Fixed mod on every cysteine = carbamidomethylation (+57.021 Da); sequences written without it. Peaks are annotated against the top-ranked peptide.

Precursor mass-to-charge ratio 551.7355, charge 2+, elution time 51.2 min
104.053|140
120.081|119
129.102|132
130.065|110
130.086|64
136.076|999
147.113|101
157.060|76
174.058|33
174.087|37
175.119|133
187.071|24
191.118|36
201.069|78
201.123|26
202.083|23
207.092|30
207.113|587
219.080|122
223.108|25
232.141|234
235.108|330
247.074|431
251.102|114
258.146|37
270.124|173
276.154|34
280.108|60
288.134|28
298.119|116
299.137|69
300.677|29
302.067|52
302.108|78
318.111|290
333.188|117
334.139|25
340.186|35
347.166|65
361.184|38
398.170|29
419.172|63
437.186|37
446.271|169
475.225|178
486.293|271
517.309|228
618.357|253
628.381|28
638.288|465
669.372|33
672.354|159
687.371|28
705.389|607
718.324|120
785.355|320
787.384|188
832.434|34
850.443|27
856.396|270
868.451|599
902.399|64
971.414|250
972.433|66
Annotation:
- 136.076: imm Y
- 638.288: y5
- 247.074: b2
- 785.355: y6
- 318.111: b3
- 856.396: y7
- 971.414: y8
- 232.141: y2
- 475.225: y4
- 104.053: imm M
- 175.119: y1
- 219.080: a2
- 120.081: imm F
- 347.166: y3
- 334.139: int(DAF)
- 187.071: int(DA)
Rank 1: MDAFYQDGR (prob. 0.99)
Calculated monoisotopic mass: 1101.4549 Da
Precursor error: +1.4 ppm
Matched intensity: 42%
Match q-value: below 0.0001
From protein: Beta-ketoacyl-[acyl-carrier-protein] synthase III (fabH, A0A3Q8CLD6)
Protein positions: 211-219
Observed mass: 1101.456 Da
Order not shown by the fragments: none
Probably co-isolated: AYYSTAITGR, 2+, precursor 551.78. Ions: b2 235.108, y3 333.188, b3 398.170, y4 446.271, y5 517.309, y6 618.357, y7 705.389, y8 868.451

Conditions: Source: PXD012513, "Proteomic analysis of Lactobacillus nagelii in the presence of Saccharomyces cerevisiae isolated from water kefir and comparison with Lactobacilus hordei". The sample: organism: Liquorilactobacillus hordei; strain: TMW 1.1822; material: whole culture cells; treatment: none (single culture); time: 10 hour; medium: water kefir medium. Cleavage enzyme: trypsin. Instrument used: Q Exactive HF. Fragmentation used: HCD.